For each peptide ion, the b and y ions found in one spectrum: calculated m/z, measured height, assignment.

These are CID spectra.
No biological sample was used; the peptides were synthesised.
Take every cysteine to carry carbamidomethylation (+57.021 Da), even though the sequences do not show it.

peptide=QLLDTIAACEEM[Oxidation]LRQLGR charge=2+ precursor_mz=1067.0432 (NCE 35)
1. 345.224;14 (y3)
2. 355.234;7 (b3)
3. 470.261;14 (b4)
4. 473.283;34 (y4)
5. 571.309;10 (b5)
6. 574.298;3 (y9++)
7. 629.384;30 (y5)
8. 654.313;17 (y10++)
9. 684.393;18 (b6)
10. 725.350;42 (y12++)
11. 742.468;25 (y6)
12. 755.430;17 (b7)
13. 826.467;43 (b8)
14. 830.905;23 (b14++)
15. 832.416;999 (y14++)
16. 889.504;125 (y7)
17. 889.930;125 (y15++)
18. 894.935;16 (b15++)
19. 946.472;24 (y16++)
20. 951.477;19 (b16++)
21. 986.498;28 (b9)
22. 1003.014;135 (y17++)
23. 1018.546;171 (y8)
24. 1115.540;23 (b10)
25. 1147.589;23 (y9)
26. 1244.583;23 (b11)
27. 1307.620;30 (y10)
28. 1391.618;40 (b12)
29. 1449.694;5 (y12)
30. 1504.702;6 (b13)
31. 1562.778;8 (y13)
32. 1660.803;11 (b14)
33. 1663.825;6 (y14)
34. 1778.852;2 (y15)
35. 1958.967;23 (b17)

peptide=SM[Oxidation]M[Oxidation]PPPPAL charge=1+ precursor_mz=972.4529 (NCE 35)
1. 300.192;14 (y3)
2. 397.245;181 (y4)
3. 479.163;9 (b4)
4. 494.297;148 (y5)
5. 576.216;22 (b5)
6. 591.350;999 (y6)
7. 673.268;20 (b6)
8. 738.385;137 (y7)
9. 770.321;10 (b7)
10. 841.358;279 (b8)
11. 885.421;1 (y8)

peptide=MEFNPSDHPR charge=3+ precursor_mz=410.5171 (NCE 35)
1. 136.589;1 (y2++)
2. 175.119;30 (y1)
3. 205.119;66 (y3++)
4. 261.090;557 (b2)
5. 272.172;103 (y2)
6. 306.148;12 (y5++)
7. 354.675;510 (y6++)
8. 408.159;1 (b3)
9. 409.231;1 (y3)
10. 522.202;54 (b4)
11. 524.258;84 (y4)
12. 528.216;4 (b9++)
13. 549.752;999 (y9++)
14. 611.290;39 (y5)
15. 619.254;8 (b5)
16. 706.286;2 (b6)
17. 708.342;329 (y6)
18. 821.313;16 (b7)
19. 822.385;18 (y7)
20. 958.372;1 (b8)
21. 969.454;1 (y8)

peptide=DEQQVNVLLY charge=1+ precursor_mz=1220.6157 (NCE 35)
1. 373.135;3 (b3)
2. 408.249;2 (y3)
3. 501.194;11 (b4)
4. 507.318;2 (y4)
5. 600.262;44 (b5)
6. 621.361;12 (y5)
7. 714.305;25 (b6)
8. 720.429;8 (y6)
9. 813.374;310 (b7)
10. 848.488;7 (y7)
11. 926.458;355 (b8)
12. 976.546;14 (y8)
13. 1039.542;999 (b9)
14. 1105.589;3 (y9)

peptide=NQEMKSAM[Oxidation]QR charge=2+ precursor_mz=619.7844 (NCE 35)
1. 175.119;28 (y1)
2. 243.109;302 (b2)
3. 303.178;57 (y2)
4. 304.645;18 (y5++)
5. 316.147;25 (b5++)
6. 368.692;39 (y6++)
7. 372.151;479 (b3)
8. 395.182;27 (b7++)
9. 434.212;67 (y7++)
10. 450.213;195 (y3)
11. 498.734;229 (y8++)
12. 503.192;232 (b4)
13. 521.250;333 (y4)
14. 532.729;80 (b9++)
15. 562.763;324 (y9++)
16. 608.282;999 (y5)
17. 631.287;56 (b5)
18. 718.319;154 (b6)
19. 736.377;575 (y6)
20. 789.356;54 (b7)
21. 867.418;582 (y7)
22. 936.391;99 (b8)
23. 996.460;465 (y8)
24. 1064.450;160 (b9)
25. 1124.519;4 (y9)

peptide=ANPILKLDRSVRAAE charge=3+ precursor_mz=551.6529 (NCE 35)
1. 186.087;27 (b2)
2. 219.098;4 (y2)
3. 273.156;1 (y5++)
4. 283.140;4 (b3)
5. 290.135;1 (y3)
6. 316.672;2 (y6++)
7. 319.205;1 (b6++)
8. 394.722;53 (y7++)
9. 396.224;12 (b4)
10. 433.261;2 (b8++)
11. 446.236;7 (y4)
12. 452.236;27 (y8++)
13. 508.778;58 (y9++)
14. 509.308;44 (b5)
15. 511.311;12 (b9++)
16. 545.304;2 (y5)
17. 572.825;47 (y10++)
18. 604.362;3 (b11++)
19. 629.367;214 (y11++)
20. 632.336;16 (y6)
21. 682.412;7 (b12++)
22. 685.909;82 (y12++)
23. 717.931;5 (b13++)
24. 734.436;999 (y13++)
25. 750.487;5 (b7)
26. 753.449;39 (b14++)
27. 788.437;11 (y7)
28. 791.457;5 (y14++)
29. 865.514;8 (b8)
30. 903.464;1 (y8)
31. 1016.548;1 (y9)

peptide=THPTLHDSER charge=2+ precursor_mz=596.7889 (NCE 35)
1. 239.114;285 (b2)
2. 391.194;35 (y3)
3. 437.214;2 (b4)
4. 477.736;198 (y8++)
5. 506.221;16 (y4)
6. 509.733;5 (b9++)
7. 550.298;31 (b5)
8. 643.279;56 (y5)
9. 687.357;11 (b6)
10. 756.363;14 (y6)
11. 802.384;38 (b7)
12. 857.411;14 (y7)
13. 954.464;999 (y8)
14. 1018.459;25 (b9)